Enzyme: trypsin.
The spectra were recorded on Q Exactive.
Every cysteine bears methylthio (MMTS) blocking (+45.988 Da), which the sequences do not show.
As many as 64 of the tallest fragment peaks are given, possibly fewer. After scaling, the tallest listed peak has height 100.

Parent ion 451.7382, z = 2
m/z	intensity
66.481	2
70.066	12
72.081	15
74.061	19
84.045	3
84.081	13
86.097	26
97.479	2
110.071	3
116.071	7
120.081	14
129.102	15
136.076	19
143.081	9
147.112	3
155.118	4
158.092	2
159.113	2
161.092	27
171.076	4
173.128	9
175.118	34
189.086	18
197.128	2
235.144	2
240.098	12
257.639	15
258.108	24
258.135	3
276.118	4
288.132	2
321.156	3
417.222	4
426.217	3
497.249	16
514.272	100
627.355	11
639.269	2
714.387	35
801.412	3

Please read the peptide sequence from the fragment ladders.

The precursor is at m/z 451.7382, its charge is 2+, and its neutral mass is 901.462 Da.

y series, C-terminal residue first, counted from water plus a proton (19.018):
y1 175.118: +156.100 = R
y3 417.222: +242.104 = a mass that would fit N + Q
y4 514.272: +97.050 = P
y5 627.355: +113.083 = L/I
y6 714.387: +87.032 = S
y7 801.412: +87.025 = S
Mass difference, last y ion to MH+: 101.06 = T

From the N-terminus, the b series, with one proton (1.007) as its origin:
b2 189.086: +188.079 = a mass that would fit G + M, or S + T
b3 276.118: +87.032 = S

Result: TSSLP[242.104 Da]R, incomplete where a mass is shown. L stands for leucine or isoleucine, which have the same mass.

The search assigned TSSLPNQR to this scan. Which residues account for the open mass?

Gap 242.104 -> NQ (242.102)
Whole peptide: calculated 901.462 Da, measured 901.462.

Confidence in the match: almost certain, 99%
Fragment matches: 175.118 [y1], 417.222 [y3], 514.272 [y4], 257.639 [y4(2+)], 627.355 [y5], 714.387 [y6], 801.412 [y7], 189.086 [b2], 276.118 [b3], 158.092 [y1-NH3], 497.249 [y4-NH3], 171.076 [b2-H2O], 258.108 [b3-H2O], 74.061 [a1], 161.092 [a2], 70.066 [imm(P)], 84.045 [imm(Q-NH3)], 86.097 [imm(L/I)]